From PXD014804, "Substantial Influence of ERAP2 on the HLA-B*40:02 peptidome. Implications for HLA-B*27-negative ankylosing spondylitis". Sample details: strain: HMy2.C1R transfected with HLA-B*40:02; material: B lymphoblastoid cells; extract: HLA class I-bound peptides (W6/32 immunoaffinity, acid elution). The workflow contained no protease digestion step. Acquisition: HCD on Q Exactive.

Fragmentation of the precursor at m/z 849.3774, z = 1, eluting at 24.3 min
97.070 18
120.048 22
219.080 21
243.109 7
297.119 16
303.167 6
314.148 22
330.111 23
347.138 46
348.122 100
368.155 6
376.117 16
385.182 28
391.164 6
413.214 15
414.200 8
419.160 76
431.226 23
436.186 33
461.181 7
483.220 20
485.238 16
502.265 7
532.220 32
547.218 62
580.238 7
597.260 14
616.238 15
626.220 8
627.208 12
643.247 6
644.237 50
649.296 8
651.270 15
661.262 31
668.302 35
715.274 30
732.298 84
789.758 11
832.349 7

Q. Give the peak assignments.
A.
ion	m/z
internal M(ox)A	219.080
internal QN	243.109
y3	303.167
internal AQN	314.148
internal M(ox)AQ	347.138
b3	348.122
internal AQNA	385.182
a4	391.164
y4-H2O	413.214
y4-NH3	414.200
b4	419.160
y4	431.226
internal M(ox)AQN	461.181
b5-CH4SO	483.220
y5-NH3	485.238
y5	502.265
b5	547.218
b6-CH4SO	597.260
b6-H2O	643.247
b6-NH3	644.237
y6	649.296
b6	661.262
b7-CH4SO	668.302
b7-NH3	715.274
b7	732.298
prec-NH3	832.349

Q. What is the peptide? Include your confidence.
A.
1. AEM(ox)AQNAV: secure

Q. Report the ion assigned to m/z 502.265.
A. The peak at m/z 502.265 is the ion y5, which here means the last 5 residues (AQNAV), charge 1+.